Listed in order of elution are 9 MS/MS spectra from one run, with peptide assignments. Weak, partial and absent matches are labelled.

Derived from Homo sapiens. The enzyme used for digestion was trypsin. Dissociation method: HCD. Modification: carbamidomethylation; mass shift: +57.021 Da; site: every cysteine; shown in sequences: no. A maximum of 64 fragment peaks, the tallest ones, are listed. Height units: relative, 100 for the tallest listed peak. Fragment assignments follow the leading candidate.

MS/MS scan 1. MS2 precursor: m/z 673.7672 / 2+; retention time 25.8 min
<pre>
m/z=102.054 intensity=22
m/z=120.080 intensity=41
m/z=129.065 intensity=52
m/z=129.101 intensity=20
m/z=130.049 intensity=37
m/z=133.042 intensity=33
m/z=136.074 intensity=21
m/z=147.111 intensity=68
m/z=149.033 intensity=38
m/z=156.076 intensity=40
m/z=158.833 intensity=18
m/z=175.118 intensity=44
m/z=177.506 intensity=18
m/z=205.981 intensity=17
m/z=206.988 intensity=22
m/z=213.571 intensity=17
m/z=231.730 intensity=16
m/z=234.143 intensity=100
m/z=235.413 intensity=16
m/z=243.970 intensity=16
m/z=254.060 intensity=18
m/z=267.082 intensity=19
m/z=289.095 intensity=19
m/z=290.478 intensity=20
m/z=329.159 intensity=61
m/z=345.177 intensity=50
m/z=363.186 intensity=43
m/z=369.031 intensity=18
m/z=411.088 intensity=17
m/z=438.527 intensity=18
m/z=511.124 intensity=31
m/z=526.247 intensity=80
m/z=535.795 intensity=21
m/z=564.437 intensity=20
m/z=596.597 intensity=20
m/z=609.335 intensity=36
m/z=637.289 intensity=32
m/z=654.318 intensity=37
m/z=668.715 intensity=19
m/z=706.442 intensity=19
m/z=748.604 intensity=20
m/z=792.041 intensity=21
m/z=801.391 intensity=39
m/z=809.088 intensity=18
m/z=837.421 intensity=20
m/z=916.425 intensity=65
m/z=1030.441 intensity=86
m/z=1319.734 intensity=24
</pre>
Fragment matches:
ion	m/z
y1	147.111
y2	234.143
y3	363.186
y4	526.247
y8	1030.441
y1-H2O	129.101
y3-H2O	345.177
a1	129.065
a2	289.095
immonium E	102.054
immonium F	120.080
immonium C(cam)	133.042
immonium Y	136.074
Sequences that fit:
* (+42.01)-NCNDFQYESK 99%
Modified residues: acetylation on the N-terminus
Order taken from the database: N1-C2, N3-Q6

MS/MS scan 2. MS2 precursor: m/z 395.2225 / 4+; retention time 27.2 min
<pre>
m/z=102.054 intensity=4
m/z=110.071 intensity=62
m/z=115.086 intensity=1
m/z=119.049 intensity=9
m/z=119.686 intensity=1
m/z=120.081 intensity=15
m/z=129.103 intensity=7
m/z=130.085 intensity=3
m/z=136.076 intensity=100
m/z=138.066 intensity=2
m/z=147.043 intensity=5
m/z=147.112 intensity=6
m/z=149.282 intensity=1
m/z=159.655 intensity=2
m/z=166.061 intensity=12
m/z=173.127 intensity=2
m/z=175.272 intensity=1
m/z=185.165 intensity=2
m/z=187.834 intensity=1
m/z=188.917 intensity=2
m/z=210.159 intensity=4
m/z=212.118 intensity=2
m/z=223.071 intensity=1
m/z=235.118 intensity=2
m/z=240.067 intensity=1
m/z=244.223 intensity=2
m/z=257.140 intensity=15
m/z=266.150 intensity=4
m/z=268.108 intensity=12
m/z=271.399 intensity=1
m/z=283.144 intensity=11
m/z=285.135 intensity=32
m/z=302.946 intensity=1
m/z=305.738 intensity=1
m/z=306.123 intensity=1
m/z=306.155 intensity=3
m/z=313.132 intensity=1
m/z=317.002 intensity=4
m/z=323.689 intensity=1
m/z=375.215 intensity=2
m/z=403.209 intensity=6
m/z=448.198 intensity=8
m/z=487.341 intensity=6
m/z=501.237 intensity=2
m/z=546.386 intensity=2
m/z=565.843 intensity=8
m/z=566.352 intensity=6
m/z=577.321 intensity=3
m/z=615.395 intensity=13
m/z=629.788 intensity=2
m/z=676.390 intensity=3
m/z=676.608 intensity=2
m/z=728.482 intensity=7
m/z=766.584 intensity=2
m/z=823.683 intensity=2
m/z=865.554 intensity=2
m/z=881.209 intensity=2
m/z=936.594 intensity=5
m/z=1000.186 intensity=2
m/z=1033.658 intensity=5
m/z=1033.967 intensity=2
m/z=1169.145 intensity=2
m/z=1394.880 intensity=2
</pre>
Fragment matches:
ion	m/z
y1	147.112
y4	487.341
y5	615.395
y6	728.482
y10(2+)	565.843
b3	448.198
y1-H2O	129.103
y1-NH3	130.085
a2	283.144
HP internal	235.118
FH-CO internal	257.140
PPA internal	266.150
FH internal	285.135
PAH internal	306.155
HPPA internal	403.209
immonium H	110.071
immonium F	120.081
immonium Y	136.076
Sequences that fit:
* YFHPPAHLQARLK 90%
Modified residues: none
Order taken from the database: Y1-H3, P4-H7, A10-L12

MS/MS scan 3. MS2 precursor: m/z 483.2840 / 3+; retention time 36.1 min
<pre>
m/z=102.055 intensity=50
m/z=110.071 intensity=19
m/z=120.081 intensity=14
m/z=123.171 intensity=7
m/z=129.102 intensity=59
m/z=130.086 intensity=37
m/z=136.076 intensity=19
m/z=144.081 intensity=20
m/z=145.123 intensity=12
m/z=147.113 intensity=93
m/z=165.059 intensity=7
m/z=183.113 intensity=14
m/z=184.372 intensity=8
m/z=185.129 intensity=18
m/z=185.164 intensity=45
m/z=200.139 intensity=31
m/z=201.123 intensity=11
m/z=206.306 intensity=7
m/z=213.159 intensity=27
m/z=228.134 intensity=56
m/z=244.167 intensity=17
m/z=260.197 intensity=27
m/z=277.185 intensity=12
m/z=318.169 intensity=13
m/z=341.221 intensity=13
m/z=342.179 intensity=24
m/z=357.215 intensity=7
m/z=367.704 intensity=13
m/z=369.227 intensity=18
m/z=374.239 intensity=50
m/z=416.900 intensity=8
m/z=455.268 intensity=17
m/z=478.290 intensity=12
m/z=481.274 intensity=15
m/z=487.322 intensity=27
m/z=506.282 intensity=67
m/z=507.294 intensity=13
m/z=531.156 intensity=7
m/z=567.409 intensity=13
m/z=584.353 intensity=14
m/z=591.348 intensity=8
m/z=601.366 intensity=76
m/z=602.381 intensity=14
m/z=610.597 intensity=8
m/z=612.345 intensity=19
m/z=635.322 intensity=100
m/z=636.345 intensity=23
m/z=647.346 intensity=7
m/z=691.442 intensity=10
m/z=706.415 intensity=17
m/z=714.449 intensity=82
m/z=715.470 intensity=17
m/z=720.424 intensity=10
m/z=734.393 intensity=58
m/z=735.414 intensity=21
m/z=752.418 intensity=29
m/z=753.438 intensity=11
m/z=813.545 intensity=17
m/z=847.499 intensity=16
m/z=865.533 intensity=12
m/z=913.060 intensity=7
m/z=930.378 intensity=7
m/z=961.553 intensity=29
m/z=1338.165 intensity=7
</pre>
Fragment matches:
ion	m/z
y1	147.113
y2	260.197
y3	374.239
y4	487.322
y4(2+)	244.167
y5	601.366
y6	714.449
b3	369.227
b4	506.282
b5	635.322
b5(2+)	318.169
b6	734.393
b6(2+)	367.704
y1-H2O	129.102
y1-NH3	130.086
y3-NH3	357.215
a2	185.129
a4	478.290
VI-CO internal	185.164
IN-CO internal	200.139
VI internal	213.159
IN internal	228.134
NIN internal	342.179
immonium E	102.055
immonium H	110.071
Sequences that fit:
* (+42.01)-GIRHEVININLK 99%
Modified residues: acetylation on the N-terminus
Order taken from the database: G1-R3

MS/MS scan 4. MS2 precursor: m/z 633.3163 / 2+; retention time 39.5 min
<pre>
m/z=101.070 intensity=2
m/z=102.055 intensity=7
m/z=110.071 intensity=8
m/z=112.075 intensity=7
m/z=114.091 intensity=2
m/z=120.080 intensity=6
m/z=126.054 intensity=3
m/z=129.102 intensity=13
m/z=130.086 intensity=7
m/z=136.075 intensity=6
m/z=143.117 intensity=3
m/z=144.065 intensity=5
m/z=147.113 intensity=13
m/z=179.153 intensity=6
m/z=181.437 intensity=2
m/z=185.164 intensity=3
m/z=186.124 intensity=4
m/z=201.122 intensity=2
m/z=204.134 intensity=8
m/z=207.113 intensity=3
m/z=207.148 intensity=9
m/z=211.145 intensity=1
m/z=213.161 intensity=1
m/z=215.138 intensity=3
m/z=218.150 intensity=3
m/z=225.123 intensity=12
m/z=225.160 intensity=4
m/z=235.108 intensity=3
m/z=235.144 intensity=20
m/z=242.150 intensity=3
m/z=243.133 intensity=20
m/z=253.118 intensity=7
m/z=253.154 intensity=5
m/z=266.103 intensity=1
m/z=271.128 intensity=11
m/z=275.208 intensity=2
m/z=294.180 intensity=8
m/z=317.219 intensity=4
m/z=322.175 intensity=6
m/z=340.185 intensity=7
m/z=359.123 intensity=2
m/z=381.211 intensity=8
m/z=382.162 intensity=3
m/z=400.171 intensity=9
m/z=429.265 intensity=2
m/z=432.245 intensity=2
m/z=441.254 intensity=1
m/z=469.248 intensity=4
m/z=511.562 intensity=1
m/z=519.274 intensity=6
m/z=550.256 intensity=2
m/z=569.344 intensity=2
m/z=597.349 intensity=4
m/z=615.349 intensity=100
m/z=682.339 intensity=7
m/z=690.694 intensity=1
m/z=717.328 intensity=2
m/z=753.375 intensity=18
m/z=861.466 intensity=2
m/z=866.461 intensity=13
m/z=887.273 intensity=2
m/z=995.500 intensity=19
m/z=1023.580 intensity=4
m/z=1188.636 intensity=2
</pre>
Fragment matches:
ion	m/z
y1	147.113
y2	218.150
y3	317.219
y4	432.245
y5	519.274
y6	682.339
y7	753.375
y8	866.461
y9	995.500
b2	271.128
b3	400.171
y1-H2O	129.102
y1-NH3	130.086
y2-NH3	201.122
b2-H2O	253.118
b3-H2O	382.162
a1	144.065
a2	243.133
immonium E	102.055
immonium Y	136.075
Sequences that fit:
* (+42.01)-EVEIAYSDVAK 99%
Modified residues: acetylation on the N-terminus
Order taken from the database: E1-V2

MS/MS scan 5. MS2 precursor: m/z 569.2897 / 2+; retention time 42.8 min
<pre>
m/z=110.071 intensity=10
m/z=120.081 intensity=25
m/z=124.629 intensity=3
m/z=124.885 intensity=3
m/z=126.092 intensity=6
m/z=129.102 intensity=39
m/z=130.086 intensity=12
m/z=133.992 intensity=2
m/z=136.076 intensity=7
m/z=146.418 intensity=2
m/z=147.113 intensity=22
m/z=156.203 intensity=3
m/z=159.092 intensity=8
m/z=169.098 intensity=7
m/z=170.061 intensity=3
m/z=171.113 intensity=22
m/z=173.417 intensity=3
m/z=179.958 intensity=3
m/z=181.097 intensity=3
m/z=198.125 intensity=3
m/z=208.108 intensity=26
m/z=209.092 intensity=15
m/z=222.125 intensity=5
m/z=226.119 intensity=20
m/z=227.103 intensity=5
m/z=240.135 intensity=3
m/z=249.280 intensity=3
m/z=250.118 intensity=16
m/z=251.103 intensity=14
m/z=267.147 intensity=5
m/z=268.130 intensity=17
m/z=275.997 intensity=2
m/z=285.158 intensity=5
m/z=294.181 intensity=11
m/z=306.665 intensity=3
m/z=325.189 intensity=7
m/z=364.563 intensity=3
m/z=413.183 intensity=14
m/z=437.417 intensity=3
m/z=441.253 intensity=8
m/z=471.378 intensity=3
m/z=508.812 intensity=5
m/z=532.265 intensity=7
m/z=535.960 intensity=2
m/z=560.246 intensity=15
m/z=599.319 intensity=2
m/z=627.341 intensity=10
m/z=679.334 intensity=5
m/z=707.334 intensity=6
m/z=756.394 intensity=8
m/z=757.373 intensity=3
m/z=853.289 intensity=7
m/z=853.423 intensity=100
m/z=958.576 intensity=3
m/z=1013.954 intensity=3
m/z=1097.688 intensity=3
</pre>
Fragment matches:
ion	m/z
y1	147.113
y2	294.181
y3	441.253
y4	627.341
y6	853.423
b2	285.158
y1-H2O	129.102
y1-NH3	130.086
b2-H2O	267.147
b2-NH3	268.130
PE-H2O internal	209.092
PE internal	227.103
PEW internal	413.183
immonium F	120.081
immonium W	159.092
Sequences that fit:
* (+42.01)-NKPEWFFK 99%
Modified residues: acetylation on the N-terminus
Order taken from the database: N1-K2, P3-E4

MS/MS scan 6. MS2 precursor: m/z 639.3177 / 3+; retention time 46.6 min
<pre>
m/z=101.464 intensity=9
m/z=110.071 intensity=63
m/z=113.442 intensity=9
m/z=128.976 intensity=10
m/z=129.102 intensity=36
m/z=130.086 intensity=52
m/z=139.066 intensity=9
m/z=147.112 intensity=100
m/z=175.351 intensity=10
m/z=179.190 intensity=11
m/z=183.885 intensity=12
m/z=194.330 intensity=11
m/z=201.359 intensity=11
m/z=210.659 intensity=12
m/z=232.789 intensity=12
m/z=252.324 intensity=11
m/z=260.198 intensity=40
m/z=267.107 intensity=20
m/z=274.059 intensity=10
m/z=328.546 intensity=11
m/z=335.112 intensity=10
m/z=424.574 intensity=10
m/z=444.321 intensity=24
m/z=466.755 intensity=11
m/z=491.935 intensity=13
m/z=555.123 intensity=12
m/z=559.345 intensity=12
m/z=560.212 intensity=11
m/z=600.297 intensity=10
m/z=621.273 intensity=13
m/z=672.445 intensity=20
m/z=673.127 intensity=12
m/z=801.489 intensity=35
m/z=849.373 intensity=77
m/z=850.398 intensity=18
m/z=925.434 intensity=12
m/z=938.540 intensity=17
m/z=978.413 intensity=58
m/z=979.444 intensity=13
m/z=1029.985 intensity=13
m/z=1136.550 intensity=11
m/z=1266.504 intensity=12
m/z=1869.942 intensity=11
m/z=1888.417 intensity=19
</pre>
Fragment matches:
ion	m/z
y1	147.112
y2	260.198
y4	444.321
y5	559.345
y8	938.540
b5	621.273
b7	849.373
b8	978.413
y1-H2O	129.102
y1-NH3	130.086
EH internal	267.107
immonium H	110.071
Sequences that fit:
* (+42.01)-DRSGYIDEHELDALLK 90%
Modified residues: acetylation on the N-terminus
Order taken from the database: D1-Y5, I6-D7, H9-L11, A13-L14

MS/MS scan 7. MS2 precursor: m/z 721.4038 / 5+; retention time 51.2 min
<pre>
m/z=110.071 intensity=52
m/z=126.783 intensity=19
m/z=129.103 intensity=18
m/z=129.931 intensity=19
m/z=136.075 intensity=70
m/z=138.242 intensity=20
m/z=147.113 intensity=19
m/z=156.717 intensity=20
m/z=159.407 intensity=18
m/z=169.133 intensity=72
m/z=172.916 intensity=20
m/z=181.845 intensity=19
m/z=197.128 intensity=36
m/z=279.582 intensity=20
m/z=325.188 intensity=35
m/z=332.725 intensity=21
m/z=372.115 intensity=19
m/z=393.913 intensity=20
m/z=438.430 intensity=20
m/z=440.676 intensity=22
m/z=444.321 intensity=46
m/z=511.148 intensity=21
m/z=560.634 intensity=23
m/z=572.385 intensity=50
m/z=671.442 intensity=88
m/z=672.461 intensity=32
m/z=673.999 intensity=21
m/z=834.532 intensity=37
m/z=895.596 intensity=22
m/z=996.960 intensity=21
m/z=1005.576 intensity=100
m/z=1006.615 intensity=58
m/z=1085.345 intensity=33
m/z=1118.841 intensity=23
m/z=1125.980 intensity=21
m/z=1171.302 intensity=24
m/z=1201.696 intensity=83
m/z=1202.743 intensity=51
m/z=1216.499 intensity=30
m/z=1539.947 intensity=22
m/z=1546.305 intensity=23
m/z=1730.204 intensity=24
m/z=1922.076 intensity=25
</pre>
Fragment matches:
ion	m/z
y1	147.113
y4	444.321
y5	572.385
y6	671.442
y9	1005.576
y11	1201.696
y1-H2O	129.103
immonium H	110.071
immonium Y	136.075
Sequences that fit:
* ISHNTRRFRFGLPSPDHVLGLPVGNYVQLLAK selected as M+1 60%

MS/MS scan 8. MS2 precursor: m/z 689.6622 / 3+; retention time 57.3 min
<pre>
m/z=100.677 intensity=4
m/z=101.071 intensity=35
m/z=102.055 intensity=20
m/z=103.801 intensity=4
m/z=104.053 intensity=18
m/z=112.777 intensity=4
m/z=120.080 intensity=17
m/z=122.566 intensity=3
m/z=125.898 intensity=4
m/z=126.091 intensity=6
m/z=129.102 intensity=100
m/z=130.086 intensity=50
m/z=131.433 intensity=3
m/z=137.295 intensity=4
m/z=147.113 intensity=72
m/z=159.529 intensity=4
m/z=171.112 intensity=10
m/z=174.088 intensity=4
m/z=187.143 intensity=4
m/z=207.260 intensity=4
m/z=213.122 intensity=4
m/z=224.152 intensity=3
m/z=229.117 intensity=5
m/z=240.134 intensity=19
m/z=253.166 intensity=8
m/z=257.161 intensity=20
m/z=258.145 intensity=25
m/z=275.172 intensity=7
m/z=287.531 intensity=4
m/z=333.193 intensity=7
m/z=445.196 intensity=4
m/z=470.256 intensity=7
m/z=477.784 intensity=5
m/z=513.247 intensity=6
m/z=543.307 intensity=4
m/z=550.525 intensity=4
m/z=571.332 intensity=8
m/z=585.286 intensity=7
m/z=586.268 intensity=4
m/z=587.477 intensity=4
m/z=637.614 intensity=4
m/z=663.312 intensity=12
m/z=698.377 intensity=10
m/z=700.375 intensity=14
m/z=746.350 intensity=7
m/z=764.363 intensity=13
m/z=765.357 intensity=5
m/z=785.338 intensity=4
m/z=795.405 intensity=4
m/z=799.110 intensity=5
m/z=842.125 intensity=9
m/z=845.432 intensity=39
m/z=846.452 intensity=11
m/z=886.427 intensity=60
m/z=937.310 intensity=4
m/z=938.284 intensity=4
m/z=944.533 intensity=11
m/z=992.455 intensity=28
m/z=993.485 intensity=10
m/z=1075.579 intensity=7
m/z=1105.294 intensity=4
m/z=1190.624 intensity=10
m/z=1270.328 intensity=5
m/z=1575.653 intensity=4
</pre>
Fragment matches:
ion	m/z
y1	147.113
y2	333.193
y3	470.256
y4	585.286
y6	845.432
b1	171.112
b8	992.455
y1-H2O	129.102
y1-NH3	130.086
b6-H2O	746.350
DTLD internal	445.196
FLDH internal	513.247
immonium M	104.053
immonium F	120.080
Sequences that fit:
* (+42.01)-KYDVDTLDMVFLDHWK 90%
Modified residues: acetylation on the N-terminus
Order taken from the database: Y2-D8, M9-V10, F11-L12

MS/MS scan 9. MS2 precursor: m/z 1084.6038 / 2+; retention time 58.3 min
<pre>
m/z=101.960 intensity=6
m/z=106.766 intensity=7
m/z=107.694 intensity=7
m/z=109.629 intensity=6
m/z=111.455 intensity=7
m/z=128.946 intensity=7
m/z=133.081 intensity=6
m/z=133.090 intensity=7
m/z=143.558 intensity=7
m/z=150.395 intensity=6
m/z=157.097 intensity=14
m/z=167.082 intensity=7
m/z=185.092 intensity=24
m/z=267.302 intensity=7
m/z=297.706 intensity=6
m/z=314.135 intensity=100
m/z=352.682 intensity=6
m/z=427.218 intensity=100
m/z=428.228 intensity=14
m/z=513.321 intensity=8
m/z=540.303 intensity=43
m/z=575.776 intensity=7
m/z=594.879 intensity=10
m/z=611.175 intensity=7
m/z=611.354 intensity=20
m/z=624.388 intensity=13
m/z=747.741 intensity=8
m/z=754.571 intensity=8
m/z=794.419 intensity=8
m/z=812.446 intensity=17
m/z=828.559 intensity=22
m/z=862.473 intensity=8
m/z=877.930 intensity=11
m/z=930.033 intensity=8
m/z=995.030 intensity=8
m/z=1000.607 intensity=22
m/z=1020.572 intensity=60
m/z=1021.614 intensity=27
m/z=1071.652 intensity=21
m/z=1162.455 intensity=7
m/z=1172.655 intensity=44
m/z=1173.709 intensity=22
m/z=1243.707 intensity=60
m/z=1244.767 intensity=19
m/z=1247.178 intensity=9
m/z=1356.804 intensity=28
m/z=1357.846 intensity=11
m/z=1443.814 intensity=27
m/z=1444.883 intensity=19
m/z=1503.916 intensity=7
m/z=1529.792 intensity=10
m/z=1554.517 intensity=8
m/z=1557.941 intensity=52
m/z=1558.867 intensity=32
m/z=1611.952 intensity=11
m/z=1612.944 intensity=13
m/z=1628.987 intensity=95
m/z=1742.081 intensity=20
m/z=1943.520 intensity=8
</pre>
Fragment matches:
ion	m/z
y11	1172.655
y12	1243.707
y14	1443.814
b2	185.092
b3	314.135
b4	427.218
b5	540.303
b2-H2O	167.082
a2	157.097
Sequences that fit:
* (+42.01)-AAELIANSLATAGDGLIELRK 90%
Modified residues: acetylation on the N-terminus
Order taken from the database: A1-A2, A6-N7, S8-L9, T11-K21